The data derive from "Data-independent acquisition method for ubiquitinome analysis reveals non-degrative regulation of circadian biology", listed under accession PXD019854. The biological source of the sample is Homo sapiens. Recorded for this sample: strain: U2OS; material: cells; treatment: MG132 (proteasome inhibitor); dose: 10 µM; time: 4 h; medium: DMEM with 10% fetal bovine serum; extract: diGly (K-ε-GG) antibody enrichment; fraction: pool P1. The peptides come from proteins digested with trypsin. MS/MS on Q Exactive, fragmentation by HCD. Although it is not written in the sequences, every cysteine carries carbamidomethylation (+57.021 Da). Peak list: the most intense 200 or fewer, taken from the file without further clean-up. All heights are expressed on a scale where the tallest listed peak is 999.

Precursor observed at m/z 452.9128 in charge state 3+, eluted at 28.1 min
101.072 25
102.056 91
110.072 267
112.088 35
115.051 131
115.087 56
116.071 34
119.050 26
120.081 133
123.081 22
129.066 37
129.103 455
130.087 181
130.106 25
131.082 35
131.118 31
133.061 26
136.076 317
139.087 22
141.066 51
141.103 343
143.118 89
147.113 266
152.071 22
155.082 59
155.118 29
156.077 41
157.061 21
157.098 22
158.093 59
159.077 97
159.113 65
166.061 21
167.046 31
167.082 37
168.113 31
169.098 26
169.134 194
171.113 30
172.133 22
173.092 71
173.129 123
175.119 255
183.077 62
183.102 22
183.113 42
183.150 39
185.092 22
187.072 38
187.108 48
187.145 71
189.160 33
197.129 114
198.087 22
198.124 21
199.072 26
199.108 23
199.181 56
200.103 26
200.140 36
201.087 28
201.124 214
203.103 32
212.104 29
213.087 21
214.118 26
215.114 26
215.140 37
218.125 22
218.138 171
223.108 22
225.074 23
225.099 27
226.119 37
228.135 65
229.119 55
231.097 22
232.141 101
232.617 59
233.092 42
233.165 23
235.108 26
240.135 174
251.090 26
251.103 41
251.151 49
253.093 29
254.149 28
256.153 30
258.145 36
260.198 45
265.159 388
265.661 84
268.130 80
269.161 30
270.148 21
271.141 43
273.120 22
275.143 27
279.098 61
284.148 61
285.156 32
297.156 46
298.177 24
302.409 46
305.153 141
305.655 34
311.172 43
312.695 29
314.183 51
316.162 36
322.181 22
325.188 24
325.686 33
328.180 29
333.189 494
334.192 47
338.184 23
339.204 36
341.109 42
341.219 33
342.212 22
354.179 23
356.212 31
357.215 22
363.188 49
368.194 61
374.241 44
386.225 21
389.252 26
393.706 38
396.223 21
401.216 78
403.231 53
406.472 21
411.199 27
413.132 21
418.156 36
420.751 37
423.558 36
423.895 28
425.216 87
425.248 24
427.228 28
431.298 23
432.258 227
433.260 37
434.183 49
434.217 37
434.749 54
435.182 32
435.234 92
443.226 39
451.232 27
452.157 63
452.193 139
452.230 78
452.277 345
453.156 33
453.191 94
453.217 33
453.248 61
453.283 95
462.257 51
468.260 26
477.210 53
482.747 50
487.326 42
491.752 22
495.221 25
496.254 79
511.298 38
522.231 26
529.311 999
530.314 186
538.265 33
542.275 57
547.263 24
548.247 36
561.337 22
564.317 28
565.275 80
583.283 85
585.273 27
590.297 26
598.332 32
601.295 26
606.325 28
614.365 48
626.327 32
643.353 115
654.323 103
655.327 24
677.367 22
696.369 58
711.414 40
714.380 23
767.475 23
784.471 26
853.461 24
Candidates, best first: {"EAK[+114.0429]ASINPVTGR": "near certain"}
Elemental formula: C56H97N19O20
Calculated monoisotopic mass: 1355.7157 Da
Share of listed intensity explained: 32%
Bond coverage: 9 of 11
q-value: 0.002
What each peak is:
102.056: a1
112.088: R-NH3 immonium
158.093: y1-NH3
173.092: a2
175.119: y1
183.077: b2-H2O
201.087: b2
215.114: y2-NH3
232.141: y2
240.135: int(VTG-H2O)
256.153: y5-H2O^2
258.145: int(VTG)
265.159: y5^2
265.661: y5^2 iso1
298.177: int(PVT)
311.172: int(NPV)
316.162: y3-NH3
322.181: y6^2
325.188: int(INP)
333.189: y3
334.192: y3 iso1
401.216: int(K[+114.0429]AS)
425.216: b3-H2O
432.258: y4
433.260: y4 iso1
443.226: b3
496.254: b4-H2O
511.298: y5-H2O
529.311: y5
530.314: y5 iso1
583.283: b5-H2O
601.295: b5
626.327: y6-NH3
643.353: y6
696.369: b6-H2O
714.380: b6